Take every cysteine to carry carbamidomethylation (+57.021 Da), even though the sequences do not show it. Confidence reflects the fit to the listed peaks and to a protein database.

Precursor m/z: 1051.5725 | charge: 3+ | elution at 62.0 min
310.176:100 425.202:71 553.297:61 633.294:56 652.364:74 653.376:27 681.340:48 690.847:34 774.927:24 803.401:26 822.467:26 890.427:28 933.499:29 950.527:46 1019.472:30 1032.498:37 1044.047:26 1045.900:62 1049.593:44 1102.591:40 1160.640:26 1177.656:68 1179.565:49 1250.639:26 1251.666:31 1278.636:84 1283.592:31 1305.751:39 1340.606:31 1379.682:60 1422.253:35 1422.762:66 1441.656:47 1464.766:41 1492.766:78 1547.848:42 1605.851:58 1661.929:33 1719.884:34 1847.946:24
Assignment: SAFGNVNRWFVTILNQKQVQAVVKDYK
Match probability: 99%
Modified residues: none
Calculated mass: 3151.6931 Da
Source protein: Elongation factor 1-gamma (eEF1gamma, Q9NJH0)
Residues: 178-204
Protein's organism: Drosophila melanogaster
Measured neutral mass: 3151.696 Da
Residues the ladder does not order: S1-W9, A21-V22, Y26-K27
Annotation: 310.176 = y2 +YK | 425.202 = y3 +D | 553.297 = y4 +K | 652.364 = y5 +V | 822.467 = y7 +AV | 950.527 = y8 +Q | 1049.593 = y9 +V | 1177.656 = y10 +Q | 1305.751 = y11 +K | 653.376 = y11(2+) | 1547.848 = y13 +NQ | 1032.498 = b9 | 1179.565 = b10 +F | 1278.636 = b11 +V | 1379.682 = b12 +T | 1492.766 = b13 +I | 1605.851 = b14 +L | 1719.884 = b15 +N | 1847.946 = b16 +Q | 1422.253 = b25(2+) | 933.499 = y8-NH3 | 681.340 = b12-H2O(2+) | 1044.047 = b18-NH3(2+) | 1250.639 = a11 | 1464.766 = a13 | 1045.900 = parent-NH3(3+) | 1422.762 = b25(2+) 13C

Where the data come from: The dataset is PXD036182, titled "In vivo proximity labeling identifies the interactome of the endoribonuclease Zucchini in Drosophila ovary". Source species: Drosophila melanogaster. Recorded for this sample: material: ovary; extract: streptavidin-enriched biotinylated peptides. The protein sample was treated with trypsin for digestion. For these measurements the instrument was Orbitrap Eclipse and fragmentation was done by HCD.